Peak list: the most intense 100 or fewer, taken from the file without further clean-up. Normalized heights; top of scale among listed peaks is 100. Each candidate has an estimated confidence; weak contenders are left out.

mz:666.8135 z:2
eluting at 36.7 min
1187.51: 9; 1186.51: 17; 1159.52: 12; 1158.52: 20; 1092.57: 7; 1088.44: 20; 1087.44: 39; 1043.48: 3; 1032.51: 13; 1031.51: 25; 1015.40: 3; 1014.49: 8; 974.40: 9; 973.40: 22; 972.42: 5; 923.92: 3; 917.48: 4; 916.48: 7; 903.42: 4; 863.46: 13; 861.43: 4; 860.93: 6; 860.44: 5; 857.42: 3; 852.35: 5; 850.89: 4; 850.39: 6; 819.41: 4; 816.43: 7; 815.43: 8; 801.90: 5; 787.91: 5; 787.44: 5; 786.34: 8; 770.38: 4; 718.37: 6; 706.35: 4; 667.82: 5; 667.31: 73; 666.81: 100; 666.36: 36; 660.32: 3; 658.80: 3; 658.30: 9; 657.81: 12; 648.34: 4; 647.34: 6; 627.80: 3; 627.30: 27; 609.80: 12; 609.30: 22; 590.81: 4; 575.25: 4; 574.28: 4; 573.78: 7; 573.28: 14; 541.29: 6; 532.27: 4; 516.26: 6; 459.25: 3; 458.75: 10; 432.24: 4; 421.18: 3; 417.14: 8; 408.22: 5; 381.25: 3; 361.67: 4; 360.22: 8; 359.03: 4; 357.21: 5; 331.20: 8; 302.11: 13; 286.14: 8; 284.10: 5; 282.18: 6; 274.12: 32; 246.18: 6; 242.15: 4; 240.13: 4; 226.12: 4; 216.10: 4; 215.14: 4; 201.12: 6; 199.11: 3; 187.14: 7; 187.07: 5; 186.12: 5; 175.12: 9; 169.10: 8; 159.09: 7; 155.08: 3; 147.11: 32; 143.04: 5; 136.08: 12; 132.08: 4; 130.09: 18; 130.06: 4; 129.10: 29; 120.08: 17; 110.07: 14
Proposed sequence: DWDEVRGDNVK - confident, 99%
PTMs: none
Elemental formula: C56H85N17O21
Theoretical neutral mass: 1331.6106 Da
Matched intensity: 60%
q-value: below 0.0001
Labelled peaks: 666.81 (p++); 667.31 (p++ M+1); 1087.44 (b9); 147.11 (y1); 274.12 (a2); 129.10 (y1-H2O); 1031.51 (y9); 609.30 (y10++); 973.40 (b8); 1158.52 (a10); 1088.44 (b9 M+1); 130.09 (y1-NH3); 1186.51 (b10); 302.11 (b2); 1032.51 (y9 M+1); 1159.52 (a10 M+1); 657.81 (p-H2O++); 609.80 (y10++ M+1); 458.75 (y8++); 974.40 (b8 M+1); 658.30 (p-H2O++ M+1); 1187.51 (b10 M+1); 360.22 (y3); 1014.49 (y9-NH3); 417.14 (b3); 916.48 (y8); 159.09 (imm W); 246.18 (y2); 516.26 (y9++); 787.44 (y7); 284.10 (b2-H2O); 667.82 (p++ M+2); 917.48 (y8 M+1); 532.27 (y5); 421.18 (b7-NH3++); 459.25 (y8++ M+1); 658.80 (p-H2O++ M+2)

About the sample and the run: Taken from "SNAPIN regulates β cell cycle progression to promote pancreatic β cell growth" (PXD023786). Sample species: Mus musculus. Experimental condition: strain: Min6; material: pancreatic beta cell line cells; treatment: anti-Flag pull-down; extract: Flag immunoprecipitation eluate. Digested with trypsin. Mass spectrometer: Orbitrap Fusion Lumos. Fragmentation method: HCD.